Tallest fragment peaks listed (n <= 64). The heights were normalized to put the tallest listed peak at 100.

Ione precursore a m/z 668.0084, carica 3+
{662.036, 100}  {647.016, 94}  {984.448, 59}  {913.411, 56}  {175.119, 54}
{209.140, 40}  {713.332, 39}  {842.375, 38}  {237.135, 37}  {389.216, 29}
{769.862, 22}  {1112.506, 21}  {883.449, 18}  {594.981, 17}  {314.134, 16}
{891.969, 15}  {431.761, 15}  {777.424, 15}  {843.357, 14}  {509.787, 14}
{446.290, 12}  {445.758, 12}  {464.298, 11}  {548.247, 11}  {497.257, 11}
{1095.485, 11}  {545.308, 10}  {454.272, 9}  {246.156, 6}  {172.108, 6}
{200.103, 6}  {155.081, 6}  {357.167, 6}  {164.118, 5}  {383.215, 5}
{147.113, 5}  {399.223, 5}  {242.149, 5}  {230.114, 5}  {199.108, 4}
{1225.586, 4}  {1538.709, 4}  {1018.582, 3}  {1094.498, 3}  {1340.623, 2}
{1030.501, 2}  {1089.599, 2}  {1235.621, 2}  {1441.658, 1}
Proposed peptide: HVKVPTDIQAAESENHAR
Assignment confidence: 99%
Mass error: +0.3 ppm | Share of listed intensity explained: 67% | Bond coverage: 14 of 17 | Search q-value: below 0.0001 | Taxon: Mus musculus | Stretches of unproven order: H1-V2, K3-V4, S13-E14
Annotated peaks: y9 (984.448); y8 (913.411); y1 (175.119); a2 (209.140); y6 (713.332); y7 (842.375); b2 (237.135); b7^2+ (389.216); y14^2+ (769.862); y10 (1112.506); y16^2+ (883.449); int. PTD (314.134); b7 (777.424); b9^2+ (509.787); b4-H2O (446.290); b8^2+ (445.758); b4 (464.298); y10-NH3^2+ (548.247); y4 (497.257); y10-NH3 (1095.485); b10^2+ (545.308); y2 (246.156); int. QA-CO (172.108); int. QA (200.103); y6^2+ (357.167); y3 (383.215); int. IQ (242.149); int. PT (199.108); y11 (1225.586); y14 (1538.709); y10-H2O (1094.498); y12 (1340.623); b10 (1089.599); y13 (1441.658)

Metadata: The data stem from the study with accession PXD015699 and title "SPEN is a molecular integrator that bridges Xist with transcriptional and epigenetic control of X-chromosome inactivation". Sample organism: Mus musculus. Sample details: material: nuclear extract; extract: GFP-trap immunoprecipitate. The digestion used trypsin. Mass spectrometer Q Exactive HF-X, fragmentation HCD.